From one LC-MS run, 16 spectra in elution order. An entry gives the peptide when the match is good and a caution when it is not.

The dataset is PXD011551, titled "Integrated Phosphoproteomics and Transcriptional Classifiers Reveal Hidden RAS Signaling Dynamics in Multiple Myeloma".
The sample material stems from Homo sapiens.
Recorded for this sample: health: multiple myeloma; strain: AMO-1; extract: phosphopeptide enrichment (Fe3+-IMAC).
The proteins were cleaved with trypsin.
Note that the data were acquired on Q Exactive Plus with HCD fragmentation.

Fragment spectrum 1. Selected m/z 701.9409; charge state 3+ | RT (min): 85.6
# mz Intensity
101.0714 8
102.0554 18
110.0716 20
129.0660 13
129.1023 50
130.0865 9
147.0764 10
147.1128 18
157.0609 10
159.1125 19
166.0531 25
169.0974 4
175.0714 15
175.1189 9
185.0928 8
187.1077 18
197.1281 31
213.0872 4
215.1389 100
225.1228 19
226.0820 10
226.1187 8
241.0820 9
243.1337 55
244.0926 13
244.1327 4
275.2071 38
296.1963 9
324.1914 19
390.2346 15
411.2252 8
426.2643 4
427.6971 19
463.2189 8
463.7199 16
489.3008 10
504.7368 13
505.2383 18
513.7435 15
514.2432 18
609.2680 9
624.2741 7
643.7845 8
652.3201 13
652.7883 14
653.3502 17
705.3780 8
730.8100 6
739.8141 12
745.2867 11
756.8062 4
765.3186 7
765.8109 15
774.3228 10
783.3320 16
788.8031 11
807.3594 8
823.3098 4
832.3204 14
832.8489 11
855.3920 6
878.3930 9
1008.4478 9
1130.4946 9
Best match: ELVSSS(+79.97)S(+79.97)SGSDSDSEVDKK at M+1 (prob. 0.15) or ELVSSSSSGS(+79.97)DS(+79.97)DSEVDKK at M+1 (prob. 0.10) or ELVSSS(+79.97)SS(+79.97)GSDSDSEVDKK at M+1 (prob. 0.10) or ELVSSSS(+79.97)S(+79.97)GSDSDSEVDKK at M+1 (prob. 0.10)
The peaks do not settle the modification site.
Peak annotations for the leading candidate:
a1 102.06
y1-H2O 129.10
y1-NH3 130.09
y1 147.11
y3-NH3 2+ 187.11
a2 215.14
b2-H2O 225.12
b2 243.13
y2 275.21
b3-H2O 324.19
y3 390.23
b4-H2O 411.23
y4 489.30
y6 705.38
y14-H3PO4 2+ 745.29
y15-H3PO4 2+ 788.80
y16-H3PO4 2+ 832.32

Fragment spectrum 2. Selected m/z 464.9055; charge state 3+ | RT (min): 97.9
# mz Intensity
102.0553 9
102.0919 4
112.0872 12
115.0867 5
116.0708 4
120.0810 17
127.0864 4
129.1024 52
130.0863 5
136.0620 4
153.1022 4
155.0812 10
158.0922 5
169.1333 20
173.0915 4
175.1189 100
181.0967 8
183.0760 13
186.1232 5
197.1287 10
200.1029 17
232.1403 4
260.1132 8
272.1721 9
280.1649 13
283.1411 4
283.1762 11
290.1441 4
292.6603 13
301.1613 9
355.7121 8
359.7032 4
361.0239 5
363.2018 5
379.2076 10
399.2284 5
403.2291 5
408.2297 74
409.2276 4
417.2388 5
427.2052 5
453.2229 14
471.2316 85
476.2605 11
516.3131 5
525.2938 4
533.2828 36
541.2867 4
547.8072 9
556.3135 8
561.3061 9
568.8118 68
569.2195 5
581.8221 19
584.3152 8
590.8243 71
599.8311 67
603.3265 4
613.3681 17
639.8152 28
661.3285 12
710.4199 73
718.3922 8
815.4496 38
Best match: AQT(+79.97)PVPGKGPFGR at M+1 (prob. 0.90)
Peak annotations:
imm(R-NH3) 112.09
imm(F) 120.08
y1-NH3 158.09
y1 175.12
b2-NH3 183.08
b2 200.10
y2 232.14
b3-H3PO4 283.14
int. PGK 283.18
y7 2+ 359.70
y3 379.21
y8 2+ 408.23
y4 476.26
y5 533.28
y11-H3PO4 2+ 547.81
int. PGKGPF 584.32
y7 718.39
y8 815.45

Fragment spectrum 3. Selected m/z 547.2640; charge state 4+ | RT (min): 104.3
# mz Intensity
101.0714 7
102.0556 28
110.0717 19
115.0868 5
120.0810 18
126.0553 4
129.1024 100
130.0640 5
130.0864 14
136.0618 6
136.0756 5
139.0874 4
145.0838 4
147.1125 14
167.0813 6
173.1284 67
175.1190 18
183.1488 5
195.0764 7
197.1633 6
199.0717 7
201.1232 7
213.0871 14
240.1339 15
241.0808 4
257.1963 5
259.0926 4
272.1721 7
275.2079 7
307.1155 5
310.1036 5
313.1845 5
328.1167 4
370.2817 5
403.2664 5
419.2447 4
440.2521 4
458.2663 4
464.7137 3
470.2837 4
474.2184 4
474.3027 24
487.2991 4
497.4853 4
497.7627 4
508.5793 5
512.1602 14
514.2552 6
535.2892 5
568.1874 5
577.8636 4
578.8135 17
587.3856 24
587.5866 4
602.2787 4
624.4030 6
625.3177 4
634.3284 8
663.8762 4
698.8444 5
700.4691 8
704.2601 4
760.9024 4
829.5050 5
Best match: SLKESEQES(+79.97)EEEILAQKK at M+1 (prob. 0.95)
Peak annotations:
imm(Q) 101.07
imm(E) 102.06
y1-H2O 129.10
y1-NH3 130.09
y1 147.11
a2 173.13
b2 201.12
y2-H2O 257.20
y2 275.21
int. LAQ 313.18
y3 403.27
b4-H2O 440.25
b4 458.27
int. KESE 474.22
y4 474.30
y10-H3PO4 2+ 578.81
y5 587.39
y6 700.47
y7 829.51

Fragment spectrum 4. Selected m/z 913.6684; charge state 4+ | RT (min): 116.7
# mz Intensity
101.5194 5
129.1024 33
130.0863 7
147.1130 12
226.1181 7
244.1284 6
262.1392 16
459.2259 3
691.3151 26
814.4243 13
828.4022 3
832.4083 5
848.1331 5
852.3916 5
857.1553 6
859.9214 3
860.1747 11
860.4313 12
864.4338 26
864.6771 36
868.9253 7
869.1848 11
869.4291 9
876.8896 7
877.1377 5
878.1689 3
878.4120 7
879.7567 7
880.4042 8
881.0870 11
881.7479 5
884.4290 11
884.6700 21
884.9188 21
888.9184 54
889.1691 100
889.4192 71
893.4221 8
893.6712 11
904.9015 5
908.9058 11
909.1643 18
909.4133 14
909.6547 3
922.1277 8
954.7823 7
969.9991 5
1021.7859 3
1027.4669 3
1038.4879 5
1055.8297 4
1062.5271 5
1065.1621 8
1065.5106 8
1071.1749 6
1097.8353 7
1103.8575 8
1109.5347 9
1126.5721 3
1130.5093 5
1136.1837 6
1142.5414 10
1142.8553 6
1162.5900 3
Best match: TSNRYS(+79.97)PESQAQSVHHQRPGSRVS(+79.97)PENLVDK at M+1 (prob. 0.60) or TSNRYS(+79.97)PESQAQSVHHQRPGS(+79.97)RVSPENLVDK at M+1 (prob. 0.10)
The peaks do not settle the modification site.
Peak annotations for the leading candidate:
y1-H2O 129.10
y1-NH3 130.09
y1 147.11
y2-H2O 244.13
y2 262.14
b4 459.23
b6-H3PO4 691.32
y7 814.42
p-H3PO4 4+ 888.92
p-H3PO4 4+ 13C 889.17
p-H3PO4 4+ 13C2 889.42
p-H2O 4+ 908.91
p-NH3 4+ 909.16
p-NH3 4+ 13C 909.41
y25 3+ 954.78
b26 3+ 1021.79
b18-H3PO4 2+ 1038.49
y20-H3PO4 2+ 1126.57
b29 3+ 1130.51

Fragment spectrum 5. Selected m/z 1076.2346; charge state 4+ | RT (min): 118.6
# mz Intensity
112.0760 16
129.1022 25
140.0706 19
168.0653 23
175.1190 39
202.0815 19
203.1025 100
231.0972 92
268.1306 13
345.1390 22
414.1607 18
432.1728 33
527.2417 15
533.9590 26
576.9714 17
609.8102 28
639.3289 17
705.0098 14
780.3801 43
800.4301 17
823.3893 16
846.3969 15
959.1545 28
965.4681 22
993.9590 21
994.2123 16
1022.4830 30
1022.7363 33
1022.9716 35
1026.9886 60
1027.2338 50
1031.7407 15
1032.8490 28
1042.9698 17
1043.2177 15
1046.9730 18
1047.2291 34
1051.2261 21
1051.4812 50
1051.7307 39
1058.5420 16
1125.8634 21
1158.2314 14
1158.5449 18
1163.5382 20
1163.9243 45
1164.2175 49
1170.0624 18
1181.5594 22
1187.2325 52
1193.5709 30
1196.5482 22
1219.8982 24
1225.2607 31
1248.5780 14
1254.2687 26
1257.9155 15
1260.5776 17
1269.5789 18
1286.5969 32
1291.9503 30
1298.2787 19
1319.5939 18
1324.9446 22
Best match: TENSLANENQQPIKS(+79.97)EPES(+79.97)EGEEPKRPPGIC(+57.02)ERPHR at M+2 (prob. 0.40) or TENSLAN(+0.98)ENQQPIKS(+79.97)EPES(+79.97)EGEEPKRPPGIC(+57.02)ERPHR at M+1 (prob. 0.05) or TENSLANEN(+0.98)QQPIKS(+79.97)EPES(+79.97)EGEEPKRPPGIC(+57.02)ERPHR at M+1 (prob. 0.05)
Deamidation and a 13C precursor both add about 1 Da.
Peak annotations for the leading candidate:
y1 175.12
a2 203.10
b2 231.10
b3 345.14
b4-H2O 414.16
b4 432.17
b5-H2O 527.24
y13 3+ 533.96
y14 3+ 576.97
y10 2+ 609.81
y13 2+ 800.43
p-H3PO4 4+ 1051.23
p-H3PO4 4+ 13C 1051.48
p-H3PO4 4+ 13C2 1051.73
y20-H3PO4 2+ 1170.06

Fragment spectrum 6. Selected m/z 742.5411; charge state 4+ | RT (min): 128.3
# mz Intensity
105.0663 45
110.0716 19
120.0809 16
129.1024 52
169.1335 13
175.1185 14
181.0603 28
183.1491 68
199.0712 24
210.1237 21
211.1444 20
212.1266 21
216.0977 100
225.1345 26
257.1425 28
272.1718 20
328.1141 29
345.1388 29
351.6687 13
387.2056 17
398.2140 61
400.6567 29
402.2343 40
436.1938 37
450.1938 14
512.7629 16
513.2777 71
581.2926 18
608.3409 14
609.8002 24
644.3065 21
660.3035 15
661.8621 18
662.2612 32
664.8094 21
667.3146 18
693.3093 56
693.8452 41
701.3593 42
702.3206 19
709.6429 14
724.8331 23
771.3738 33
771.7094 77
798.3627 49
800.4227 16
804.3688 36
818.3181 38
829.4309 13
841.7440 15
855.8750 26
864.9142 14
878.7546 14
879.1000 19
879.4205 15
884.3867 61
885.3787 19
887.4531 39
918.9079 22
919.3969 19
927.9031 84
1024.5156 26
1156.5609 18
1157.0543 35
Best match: RATS(+79.97)PS(+79.97)S(+79.97)SVSGDFDDGHHSVSTPGPSR (prob. 0.45) or RATS(+79.97)PS(+79.97)SS(+79.97)VSGDFDDGHHSVSTPGPSR (prob. 0.25) or RATS(+79.97)PSS(+79.97)S(+79.97)VSGDFDDGHHSVSTPGPSR (prob. 0.10) or RAT(+79.97)SPS(+79.97)S(+79.97)SVSGDFDDGHHSVSTPGPSR (prob. 0.05)
The peaks do not settle the modification site.
Peak annotations for the leading candidate:
imm(H) 110.07
imm(F) 120.08
y1 175.12
y5 2+ 257.14
b4-H3PO4 398.21
y10 2+ 512.76
y5 513.28
y11 2+ 581.29
y12 2+ 609.80
b6-H3PO4 662.26
y13 2+ 667.31
y7 701.36
y14 2+ 724.83
y15 2+ 798.36
y8 800.42
y16 2+ 855.88
y17 2+ 884.39
y9 887.45
y18-NH3 2+ 919.40
y18 2+ 927.90
y10 1024.52

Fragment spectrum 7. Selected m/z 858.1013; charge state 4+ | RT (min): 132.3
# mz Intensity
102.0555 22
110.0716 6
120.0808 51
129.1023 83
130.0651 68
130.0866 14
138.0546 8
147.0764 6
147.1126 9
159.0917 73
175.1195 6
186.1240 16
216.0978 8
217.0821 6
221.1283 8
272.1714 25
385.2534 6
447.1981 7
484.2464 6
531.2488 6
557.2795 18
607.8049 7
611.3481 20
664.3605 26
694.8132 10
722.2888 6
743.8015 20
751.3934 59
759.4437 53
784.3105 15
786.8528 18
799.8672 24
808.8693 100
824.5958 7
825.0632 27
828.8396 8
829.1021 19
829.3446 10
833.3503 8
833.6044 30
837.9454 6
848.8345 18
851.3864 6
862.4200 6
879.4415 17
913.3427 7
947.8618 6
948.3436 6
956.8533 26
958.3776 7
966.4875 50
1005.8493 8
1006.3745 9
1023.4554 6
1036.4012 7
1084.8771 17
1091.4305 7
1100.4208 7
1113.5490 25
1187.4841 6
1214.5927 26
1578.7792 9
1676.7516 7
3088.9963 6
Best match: SSGKGNS(+79.97)SDHEGC(+57.02)WNEESWTFSQSGTSGSKK at M+1 (prob. 0.40) or SSGKGNSS(+79.97)DHEGC(+57.02)WNEESWTFSQSGTSGSKK at M+1 (prob. 0.30) or SSGKGNSSDHEGC(+57.02)WNEES(+79.97)WTFSQSGTSGSKK at M+1 (prob. 0.10)
The peaks do not settle the modification site.
Peak annotations for the leading candidate:
imm(E) 102.06
imm(H) 110.07
imm(F) 120.08
y1-H2O 129.10
y1-NH3 130.09
a2 147.08
y1 147.11
imm(W) 159.09
int. GK 186.12
int. SQ 216.10
int. ES 217.08
b6 531.25
y11 2+ 557.28
y12 2+ 607.80
y7 664.36
y8 751.39
y15-H2O 2+ 799.87
y15 2+ 808.87
p-H3PO4 4+ 833.35
p-H3PO4 4+ 13C 833.60
y9-NH3 862.42
y9 879.44
y10 966.49
b18-H2O 2+ 1005.85
y18 2+ 1023.46
y11 1113.55
y21-H2O 2+ 1187.48
y12 1214.59

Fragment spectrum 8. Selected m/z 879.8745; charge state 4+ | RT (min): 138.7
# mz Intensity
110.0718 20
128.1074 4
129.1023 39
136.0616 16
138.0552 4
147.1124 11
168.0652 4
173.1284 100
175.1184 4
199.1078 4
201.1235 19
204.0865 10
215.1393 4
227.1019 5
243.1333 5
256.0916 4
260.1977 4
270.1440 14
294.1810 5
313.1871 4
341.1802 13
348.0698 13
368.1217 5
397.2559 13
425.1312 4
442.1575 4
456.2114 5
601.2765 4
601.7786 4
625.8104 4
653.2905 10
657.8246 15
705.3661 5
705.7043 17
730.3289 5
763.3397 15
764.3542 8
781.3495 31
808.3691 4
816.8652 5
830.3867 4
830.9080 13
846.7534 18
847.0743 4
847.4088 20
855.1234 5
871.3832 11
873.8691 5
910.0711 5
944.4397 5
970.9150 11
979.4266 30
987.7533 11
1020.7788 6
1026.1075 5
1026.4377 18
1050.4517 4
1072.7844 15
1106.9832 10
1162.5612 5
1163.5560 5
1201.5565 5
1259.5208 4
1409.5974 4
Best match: SIS(+79.97)ADSFDQRDPGTPNDDSDIKEC(+57.02)NSADHIK at M+2 (prob. 0.80)
Peak annotations:
imm(H) 110.07
y1-H2O 129.10
y1 147.11
a2 173.13
int. TP 199.11
b2 201.12
y2 260.20
b3-H3PO4 270.14
b4-H3PO4 341.18
b3 368.12
y3 397.26
int. PNDD 442.16
b5-H3PO4 456.21
y10 2+ 601.28
y10 2+ 13C 601.78
y17 3+ 653.29
y11 2+ 657.82
b14-H3PO4 2+ 730.33
y23 3+ 871.38
y15 2+ 873.87
y8 944.44
y17-NH3 2+ 970.92
y17 2+ 979.43
y26 3+ 987.75
y27 3+ 1026.11
y27 3+ 13C 1026.44
y20 2+ 1106.98
y10 1201.56

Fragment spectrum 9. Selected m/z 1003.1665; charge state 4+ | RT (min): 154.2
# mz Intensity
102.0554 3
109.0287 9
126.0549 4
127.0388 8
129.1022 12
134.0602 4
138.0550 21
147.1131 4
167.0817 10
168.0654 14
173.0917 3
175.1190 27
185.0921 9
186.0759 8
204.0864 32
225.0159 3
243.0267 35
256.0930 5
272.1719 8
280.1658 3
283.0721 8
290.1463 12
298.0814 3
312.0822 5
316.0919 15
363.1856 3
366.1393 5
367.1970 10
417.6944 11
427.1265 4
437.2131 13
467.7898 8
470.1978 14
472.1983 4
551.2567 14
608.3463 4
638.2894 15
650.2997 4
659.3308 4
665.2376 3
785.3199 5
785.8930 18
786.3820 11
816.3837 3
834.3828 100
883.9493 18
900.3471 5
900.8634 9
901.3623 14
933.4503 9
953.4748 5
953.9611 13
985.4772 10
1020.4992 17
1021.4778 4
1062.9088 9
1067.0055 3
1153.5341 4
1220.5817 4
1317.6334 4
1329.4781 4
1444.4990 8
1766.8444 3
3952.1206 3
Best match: AETAS(+79.97)QSQRS(+79.97)PISDNSGC(+57.02)DAPGNSNPSLSVPSSAESEK at M+1 (prob. 0.10) or AETASQS(+79.97)QRS(+79.97)PISDNSGC(+57.02)DAPGNSNPSLSVPSSAESEK at M+1 (prob. 0.10) or AETASQSQRS(+79.97)PIS(+79.97)DNSGC(+57.02)DAPGNSNPSLSVPSSAESEK at M+1 (prob. 0.05) or AETASQSQRS(+79.97)PISDNS(+79.97)GC(+57.02)DAPGNSNPSLSVPSSAESEK at M+1 (prob. 0.05)
The peaks do not settle the modification site.
Peak annotations for the leading candidate:
imm(E) 102.06
y1-H2O 129.10
y1 147.11
a2 173.09
y3 363.19
y8 2+ 417.69
int. PGNSN 470.20
y6 650.30
y13 2+ 659.33
y8-H2O 816.38
y8 834.38
y9 933.45
y10 1020.50
b20-H3PO4 2+ 1062.91
y12 1220.58
y13 1317.63

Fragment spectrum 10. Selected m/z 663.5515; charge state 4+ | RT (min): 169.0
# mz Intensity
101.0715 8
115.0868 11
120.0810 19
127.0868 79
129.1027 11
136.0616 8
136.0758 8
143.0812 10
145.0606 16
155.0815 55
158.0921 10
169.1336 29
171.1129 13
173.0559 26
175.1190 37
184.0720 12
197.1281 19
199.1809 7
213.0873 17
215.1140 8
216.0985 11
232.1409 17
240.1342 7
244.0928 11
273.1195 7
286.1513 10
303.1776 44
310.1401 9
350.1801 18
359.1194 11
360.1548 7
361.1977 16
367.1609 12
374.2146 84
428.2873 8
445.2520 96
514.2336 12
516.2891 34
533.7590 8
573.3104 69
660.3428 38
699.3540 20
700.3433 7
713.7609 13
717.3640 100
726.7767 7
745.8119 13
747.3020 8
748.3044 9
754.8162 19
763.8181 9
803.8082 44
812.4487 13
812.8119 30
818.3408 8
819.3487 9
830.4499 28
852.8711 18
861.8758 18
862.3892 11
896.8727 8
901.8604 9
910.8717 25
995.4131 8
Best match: GPPDFSS(+79.97)DEEREPTPVLGSGAAAAGR at M+1 (prob. 0.45) or GPPDFS(+79.97)SDEEREPTPVLGSGAAAAGR at M+1 (prob. 0.35) or GPPDFSSDEEREPT(+79.97)PVLGSGAAAAGR at M+1 (prob. 0.20)
The peaks do not settle the modification site.
Peak annotations for the leading candidate:
int. AA-CO 115.09
imm(F) 120.08
a2 127.09
int. AA 143.08
int. GS 145.06
b2 155.08
y1-NH3 158.09
int. PV-CO 169.13
int. LG 171.11
y1 175.12
int. PV 197.13
int. PD 213.09
y2-NH3 215.11
int. SGA 216.10
y2 232.14
int. GSGA 273.12
y3-NH3 286.15
y3 303.18
int. PPD 310.14
y9-H2O 2+ 350.18
int. PDF 360.15
b4 367.16
y4 374.21
y5 445.25
b5 514.23
y6 516.29
y7 573.31
y8 660.34
y9-H2O 699.35
y9-NH3 700.34
b12 2+ 713.76
y9 717.36
b14-H3PO4 2+ 763.82
b14-H2O 2+ 803.81
b14 2+ 812.81
y10 830.45
b16-H3PO4 2+ 861.88
b16-H2O 2+ 901.86
b16 2+ 910.87

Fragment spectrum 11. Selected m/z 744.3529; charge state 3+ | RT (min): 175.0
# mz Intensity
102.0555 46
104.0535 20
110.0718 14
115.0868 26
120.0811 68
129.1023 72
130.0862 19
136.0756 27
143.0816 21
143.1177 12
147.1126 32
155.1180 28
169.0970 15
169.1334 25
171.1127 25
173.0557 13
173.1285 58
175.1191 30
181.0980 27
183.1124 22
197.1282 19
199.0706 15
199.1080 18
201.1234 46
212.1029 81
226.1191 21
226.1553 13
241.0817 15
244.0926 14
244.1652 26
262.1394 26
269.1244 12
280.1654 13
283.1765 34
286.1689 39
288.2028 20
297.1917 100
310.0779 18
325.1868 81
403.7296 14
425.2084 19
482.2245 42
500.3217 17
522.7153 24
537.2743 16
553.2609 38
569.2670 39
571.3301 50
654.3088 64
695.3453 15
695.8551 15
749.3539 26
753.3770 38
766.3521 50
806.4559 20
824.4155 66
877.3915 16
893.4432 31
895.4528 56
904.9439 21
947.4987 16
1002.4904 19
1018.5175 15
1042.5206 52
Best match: AAS(+79.97)LPGKN(+0.98)GNPTFAAVTAGYDK (prob. 0.80) or AAS(+79.97)LPGKNGN(+0.98)PTFAAVTAGYDK (prob. 0.05)
Peak annotations for the leading candidate:
a2 115.09
imm(F) 120.08
y1-H2O 129.10
y1-NH3 130.09
imm(Y) 136.08
b2 143.08
int. AV-CO 143.12
y1 147.11
int. AV 171.11
int. N(+0.98)G 173.06
int. VT-CO 173.13
int. PT-H2O 181.10
int. VT-H2O 183.11
int. PT 199.11
int. VT 201.12
b3-H3PO4 212.10
y2 262.14
int. GNP 269.12
int. PGK 283.18
b3 310.08
b4-H3PO4 325.19
y4 482.22
y5 553.26
int. PGKN(+0.98)GN 569.27
y6 654.31
y7 753.38
y8 824.42
b10-H3PO4 893.44
y9 895.45
y18 2+ 904.94
y10 1042.52

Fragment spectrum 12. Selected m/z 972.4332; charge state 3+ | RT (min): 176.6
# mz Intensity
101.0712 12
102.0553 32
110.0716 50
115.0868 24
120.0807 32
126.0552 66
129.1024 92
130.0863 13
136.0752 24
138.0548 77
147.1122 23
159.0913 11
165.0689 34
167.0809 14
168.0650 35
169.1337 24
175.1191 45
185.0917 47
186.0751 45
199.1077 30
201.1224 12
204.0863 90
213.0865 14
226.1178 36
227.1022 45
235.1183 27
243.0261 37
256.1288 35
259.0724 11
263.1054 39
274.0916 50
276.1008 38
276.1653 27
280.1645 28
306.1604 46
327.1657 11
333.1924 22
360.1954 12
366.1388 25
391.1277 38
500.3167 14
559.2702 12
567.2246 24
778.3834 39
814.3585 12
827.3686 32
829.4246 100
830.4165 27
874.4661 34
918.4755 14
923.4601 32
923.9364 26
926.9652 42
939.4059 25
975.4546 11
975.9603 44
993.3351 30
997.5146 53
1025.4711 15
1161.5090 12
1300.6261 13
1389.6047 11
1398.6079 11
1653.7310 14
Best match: M(+15.99)QN(+0.98)GFGSPEPSLPGTPHS(+79.97)PAPPSGGTWK (prob. 0.85)
Peak annotations:
imm(Q) 101.07
imm(E) 102.06
imm(H) 110.07
imm(F) 120.08
y1-H2O 129.10
y1-NH3 130.09
y1 147.11
imm(W) 159.09
int. PGT 256.13
b2-NH3 259.07
b2 276.10
y2 333.19
b3 391.13
y16-H3PO4 2+ 778.38
y16 2+ 827.37
y8 829.42
y19-H3PO4 2+ 926.97
y19 2+ 975.96
y10 997.51
y13-H3PO4 1300.63
y13 1398.61
y16 1653.73

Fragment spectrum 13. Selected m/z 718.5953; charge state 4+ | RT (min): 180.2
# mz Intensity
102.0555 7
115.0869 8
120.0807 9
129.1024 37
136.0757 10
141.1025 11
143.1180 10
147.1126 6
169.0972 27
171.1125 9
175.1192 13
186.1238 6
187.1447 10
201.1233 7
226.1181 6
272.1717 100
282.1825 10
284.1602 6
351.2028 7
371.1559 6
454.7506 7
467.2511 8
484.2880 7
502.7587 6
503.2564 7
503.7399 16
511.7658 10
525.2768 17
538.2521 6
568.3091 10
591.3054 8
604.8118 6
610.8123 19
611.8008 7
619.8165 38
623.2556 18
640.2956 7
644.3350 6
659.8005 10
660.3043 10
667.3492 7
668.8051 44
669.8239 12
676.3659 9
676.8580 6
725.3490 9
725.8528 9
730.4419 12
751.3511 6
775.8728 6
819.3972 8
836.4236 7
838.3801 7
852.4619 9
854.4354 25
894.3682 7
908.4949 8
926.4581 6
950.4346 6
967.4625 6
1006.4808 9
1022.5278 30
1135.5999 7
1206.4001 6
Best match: AKGLNPDGTPALSTLGGFS(+79.97)PASKPSS(+79.97)PR at M+1 (prob. 0.90) or AKGLNPDGTPALSTLGGFS(+79.97)PASKPS(+79.97)SPR at M+1 (prob. 0.10)
The peaks do not settle the modification site.
Peak annotations for the leading candidate:
b3-H2O 2+ 120.08
int. PA-CO 141.10
int. GL-CO 143.12
int. PA 169.10
int. GL 171.11
y1 175.12
int. KG 186.12
int. LS 201.12
y2 272.17
int. PAL 282.18
int. PDGT 371.16
y9-H3PO4 2+ 454.75
b5 484.29
b11-H2O 2+ 502.76
b11-NH3 2+ 503.26
y9 2+ 503.74
b11 2+ 511.77
y5-H3PO4 525.28
y10-H3PO4 2+ 538.25
b12 2+ 568.31
y5 623.26
y12-H3PO4 2+ 640.30
y13-H3PO4 2+ 668.81
y14-H3PO4 2+ 725.35
y14-H3PO4 2+ 13C 725.85
y6 751.35
y15-H3PO4 2+ 775.87
b9-H2O 836.42
y7 838.38
b9 854.44
y9-H3PO4 908.49
y9 1006.48
b11 1022.53

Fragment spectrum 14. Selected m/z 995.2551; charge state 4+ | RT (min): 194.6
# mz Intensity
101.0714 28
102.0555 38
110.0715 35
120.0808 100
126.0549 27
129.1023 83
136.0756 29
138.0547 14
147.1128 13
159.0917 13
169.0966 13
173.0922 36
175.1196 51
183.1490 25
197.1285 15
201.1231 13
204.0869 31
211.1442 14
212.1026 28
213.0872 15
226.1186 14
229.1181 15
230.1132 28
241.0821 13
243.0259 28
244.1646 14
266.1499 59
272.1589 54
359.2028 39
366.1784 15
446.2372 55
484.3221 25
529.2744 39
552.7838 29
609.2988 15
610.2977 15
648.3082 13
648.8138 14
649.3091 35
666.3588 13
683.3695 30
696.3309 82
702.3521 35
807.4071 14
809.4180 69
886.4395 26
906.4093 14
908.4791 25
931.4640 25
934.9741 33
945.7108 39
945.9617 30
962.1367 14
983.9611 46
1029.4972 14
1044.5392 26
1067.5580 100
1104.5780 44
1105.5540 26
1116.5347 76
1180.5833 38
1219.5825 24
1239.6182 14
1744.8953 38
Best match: TAVVQTTPPHDLAATQIPPAPPS(+79.97)PSIQGQSVLSYSPSR at M+2 (prob. 0.65) or TAVVQTTPPHDLAATQIPPAPPSPS(+79.97)IQGQSVLSYSPSR at M+2 (prob. 0.25)
The peaks do not settle the modification site.
Peak annotations for the leading candidate:
imm(Q) 101.07
imm(H) 110.07
imm(Y) 136.08
int. PA 169.10
b2 173.09
y1 175.12
int. IP-CO 183.15
int. SI 201.12
int. IP 211.14
int. QT-H2O 212.10
int. DL 229.12
int. QT 230.11
a3 244.16
int. PPA 266.15
b3 272.16
y3 359.20
int. HDL 366.18
y4 446.24
y5 609.30
y5 13C 610.30
b13 2+ 666.36
b7-H2O 683.37
y6 696.33
b16-H2O 2+ 807.41
y7 809.42
y17-H3PO4 2+ 886.44
y8 908.48
y18-H3PO4 2+ 934.97
y18 2+ 983.96
y21-H3PO4 2+ 1067.56
y10-H2O 1105.55
y21 2+ 1116.53
y11 1180.58
b17 1744.90

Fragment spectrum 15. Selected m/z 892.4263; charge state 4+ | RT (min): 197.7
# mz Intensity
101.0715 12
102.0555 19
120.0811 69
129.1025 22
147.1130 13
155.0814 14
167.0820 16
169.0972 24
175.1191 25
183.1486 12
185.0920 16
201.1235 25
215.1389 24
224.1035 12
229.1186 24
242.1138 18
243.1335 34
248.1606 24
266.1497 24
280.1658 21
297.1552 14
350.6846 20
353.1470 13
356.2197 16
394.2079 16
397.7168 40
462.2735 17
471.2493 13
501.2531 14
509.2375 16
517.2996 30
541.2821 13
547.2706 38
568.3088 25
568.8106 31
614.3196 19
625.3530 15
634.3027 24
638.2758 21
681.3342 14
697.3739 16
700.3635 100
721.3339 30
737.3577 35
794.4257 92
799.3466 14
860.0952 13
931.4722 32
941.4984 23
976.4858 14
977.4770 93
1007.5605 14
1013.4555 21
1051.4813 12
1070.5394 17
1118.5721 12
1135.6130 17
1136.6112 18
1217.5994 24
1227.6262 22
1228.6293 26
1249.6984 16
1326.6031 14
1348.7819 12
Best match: APSLSSGHGS(+79.97)LPGSPSLPPAQDEVFEFPGVTAGHR at M+1 (prob. 0.35) or APSLSSGHGSLPGS(+79.97)PSLPPAQDEVFEFPGVTAGHR at M+1 (prob. 0.30) or APSLS(+79.97)SGHGSLPGSPSLPPAQDEVFEFPGVTAGHR at M+1 (prob. 0.10) or APS(+79.97)LSSGHGSLPGSPSLPPAQDEVFEFPGVTAGHR at M+1 (prob. 0.05)
The peaks do not settle the modification site.
Peak annotations for the leading candidate:
imm(Q) 101.07
imm(E) 102.06
imm(F) 120.08
b2 169.10
y1 175.12
int. PGS-H2O 224.10
int. PGS 242.11
int. PPA 266.15
int. PAQ 297.16
int. PPAQ 394.21
y8 2+ 397.72
y9 2+ 471.25
int. PPAQD 509.24
y5 541.28
int. PPAQDE 638.28
y7 697.37
b8 737.36
y8 794.43
y9 941.50
b11-H3PO4 976.49
y18 2+ 977.48
y10 1070.54
y11 1217.60

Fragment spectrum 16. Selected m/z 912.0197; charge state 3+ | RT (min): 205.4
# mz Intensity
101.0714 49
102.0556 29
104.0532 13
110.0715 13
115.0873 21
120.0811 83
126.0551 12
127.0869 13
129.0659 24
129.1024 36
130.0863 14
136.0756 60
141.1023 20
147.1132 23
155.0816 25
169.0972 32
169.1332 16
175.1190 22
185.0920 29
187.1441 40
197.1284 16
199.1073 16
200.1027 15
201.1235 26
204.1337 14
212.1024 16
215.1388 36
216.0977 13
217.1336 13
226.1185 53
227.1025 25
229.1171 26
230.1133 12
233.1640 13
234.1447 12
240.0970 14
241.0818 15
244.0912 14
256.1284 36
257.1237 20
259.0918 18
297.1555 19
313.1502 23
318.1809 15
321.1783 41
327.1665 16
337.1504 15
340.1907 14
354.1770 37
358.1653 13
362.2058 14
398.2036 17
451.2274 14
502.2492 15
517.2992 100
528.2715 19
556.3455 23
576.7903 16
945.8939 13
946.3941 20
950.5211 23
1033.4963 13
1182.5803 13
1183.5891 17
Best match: VEEESTGDPFGFDS(+79.97)DDES(+79.97)LPVSSK at M+1 (prob. 0.65) or VEEES(+79.97)TGDPFGFDS(+79.97)DDESLPVSSK at M+1 (prob. 0.05)
The peaks do not settle the modification site.
Peak annotations for the leading candidate:
imm(E) 102.06
imm(F) 120.08
y1-H2O 129.10
y1-NH3 130.09
y1 147.11
a2 201.12
b2 229.12
y2 234.14
y3 321.18
b3 358.17
y5 517.30